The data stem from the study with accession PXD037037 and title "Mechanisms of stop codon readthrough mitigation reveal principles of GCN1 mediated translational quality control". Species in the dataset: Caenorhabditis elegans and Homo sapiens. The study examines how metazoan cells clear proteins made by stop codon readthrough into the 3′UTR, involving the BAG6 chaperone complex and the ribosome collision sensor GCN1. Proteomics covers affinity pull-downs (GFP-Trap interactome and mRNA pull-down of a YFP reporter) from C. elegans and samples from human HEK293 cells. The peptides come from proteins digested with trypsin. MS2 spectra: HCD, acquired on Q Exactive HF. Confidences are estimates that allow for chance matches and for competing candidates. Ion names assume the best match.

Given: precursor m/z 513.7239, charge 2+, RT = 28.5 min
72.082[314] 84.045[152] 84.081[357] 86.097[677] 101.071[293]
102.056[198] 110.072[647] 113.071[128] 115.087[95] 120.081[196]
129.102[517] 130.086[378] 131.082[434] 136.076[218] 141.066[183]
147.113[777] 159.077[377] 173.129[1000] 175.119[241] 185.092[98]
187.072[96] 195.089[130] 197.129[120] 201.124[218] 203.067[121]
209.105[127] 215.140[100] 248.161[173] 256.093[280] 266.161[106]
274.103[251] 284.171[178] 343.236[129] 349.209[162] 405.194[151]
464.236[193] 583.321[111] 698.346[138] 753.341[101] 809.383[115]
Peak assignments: [(147.113, "y1"), (248.161, "y2"), (349.209, "y3"), (464.236, "y4"), (753.341, "y6"), (159.077, "b2"), (274.103, "b3"), (129.102, "y1-H2O"), (130.086, "y1-NH3"), (141.066, "b2-H2O"), (256.093, "b3-H2O"), (131.082, "a2"), (84.081, "Imm-K-NH3")]
Matches:
1. ASDAW[Dioxidation]DTTK, highly likely, 90%
Formula: C42H63N11O19
Calculated mass: 1025.4302 Da
Mass error: +3.0 ppm
Explained intensity: 41%
Taxon: Caenorhabditis elegans
Precursor neutral mass: 1025.433 Da
Order taken from the database: A1-S2, A4-W5